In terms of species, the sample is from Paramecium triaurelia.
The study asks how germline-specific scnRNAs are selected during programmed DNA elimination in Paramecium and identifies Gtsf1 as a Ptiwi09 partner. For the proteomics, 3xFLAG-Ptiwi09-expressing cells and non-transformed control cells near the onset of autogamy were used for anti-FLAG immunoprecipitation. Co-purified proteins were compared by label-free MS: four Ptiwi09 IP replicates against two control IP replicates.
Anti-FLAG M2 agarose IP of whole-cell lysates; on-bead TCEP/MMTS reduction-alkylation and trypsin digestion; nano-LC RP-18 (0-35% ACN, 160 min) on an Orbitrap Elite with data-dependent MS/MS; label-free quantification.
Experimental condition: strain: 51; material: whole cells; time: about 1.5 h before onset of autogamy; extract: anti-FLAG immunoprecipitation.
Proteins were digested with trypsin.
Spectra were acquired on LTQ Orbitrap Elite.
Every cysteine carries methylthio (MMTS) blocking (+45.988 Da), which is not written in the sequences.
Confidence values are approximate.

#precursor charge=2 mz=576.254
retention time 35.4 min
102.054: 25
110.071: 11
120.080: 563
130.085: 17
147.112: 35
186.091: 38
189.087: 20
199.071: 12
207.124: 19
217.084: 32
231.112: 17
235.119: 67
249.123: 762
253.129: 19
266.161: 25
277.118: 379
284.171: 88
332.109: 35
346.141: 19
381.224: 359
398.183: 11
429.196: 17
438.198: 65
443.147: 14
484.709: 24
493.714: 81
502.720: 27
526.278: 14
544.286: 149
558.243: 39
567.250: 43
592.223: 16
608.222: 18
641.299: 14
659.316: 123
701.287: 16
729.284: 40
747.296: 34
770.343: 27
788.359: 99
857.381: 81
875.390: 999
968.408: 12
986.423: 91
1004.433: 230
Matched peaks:
102.054: imm. E
110.071: imm. H
120.080: imm. F
130.085: y1-NH3
147.112: y1
189.087: int(ES-CO)
199.071: int(ES-H2O)
207.124: int(PH-CO)
217.084: int(ES)
235.119: int(PH)
249.123: a2
266.161: y2-H2O
277.118: b2
284.171: y2
332.109: int(SED)
346.141: b3-H2O
381.224: y3
398.183: int(YPH)
429.196: y7-H2O^2
438.198: y7^2
493.714: y8-H2O^2
502.720: y8^2
526.278: y4-H2O
544.286: y4
567.250: prec-H2O^2
608.222: b5
641.299: y5-H2O
659.316: y5
770.343: y6-H2O
788.359: y6
857.381: y7-H2O
875.390: y7
986.423: y8-H2O
1004.433: y8
ID: FESEDYPHK
ID confidence: 99%
Alternatives: -
Mods: none
Theoretical neutral mass: 1150.4931 Da
Explained intensity: 94%
Bonds covered: 8 of 8
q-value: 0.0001
Residues the ladder does not order: none